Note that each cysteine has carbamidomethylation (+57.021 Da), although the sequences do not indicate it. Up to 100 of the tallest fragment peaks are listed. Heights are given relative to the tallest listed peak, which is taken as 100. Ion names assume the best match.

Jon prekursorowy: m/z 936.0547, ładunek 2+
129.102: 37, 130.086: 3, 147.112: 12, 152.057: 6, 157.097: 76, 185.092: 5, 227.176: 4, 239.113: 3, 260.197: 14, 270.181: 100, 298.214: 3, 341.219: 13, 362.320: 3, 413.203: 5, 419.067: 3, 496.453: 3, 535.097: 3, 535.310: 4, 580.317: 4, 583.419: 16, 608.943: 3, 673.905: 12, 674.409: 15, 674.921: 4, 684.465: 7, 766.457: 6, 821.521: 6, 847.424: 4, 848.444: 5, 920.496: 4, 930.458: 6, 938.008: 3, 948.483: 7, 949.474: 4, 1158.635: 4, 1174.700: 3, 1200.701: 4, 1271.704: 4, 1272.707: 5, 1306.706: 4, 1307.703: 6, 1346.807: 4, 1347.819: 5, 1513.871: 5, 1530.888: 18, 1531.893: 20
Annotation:
129.102 → a1
130.086 → y1-NH3
147.112 → y1
157.097 → b1
185.092 → PS internal
227.176 → LL internal
239.113 → HT internal
260.197 → y2
270.181 → b2
341.219 → b3
413.203 → PDSL internal
583.419 → y5
673.905 → y12^2
674.409 → y12^2 M+1
684.465 → y6
821.521 → y7
1346.807 → y12
1347.819 → y12 M+1
1513.871 → y14-NH3
1530.888 → y14
1531.893 → y14 M+1
First choice: (carb)-ILAPSPDSLLHTPLIIK
Confidence: 99%
Calculated mass: 1870.0928 Da | Precursor error: +1.1 ppm | Bonds covered: 9 of 16 | From protein: Phospholipid-transporting ATPase ABCA3 (ABCA3, Q99758) | Observed mass: 1870.095 Da

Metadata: The sample is from Homo sapiens. Recorded for this sample: material: lung tissue; clinical group: lung squamous cell carcinoma tumor; method: label-free LC-MS/MS, Q Exactive, basic reversed-phase fractionation; fraction: bRPLC fraction 05. The digest was prepared with trypsin. The fragmentation method was HCD.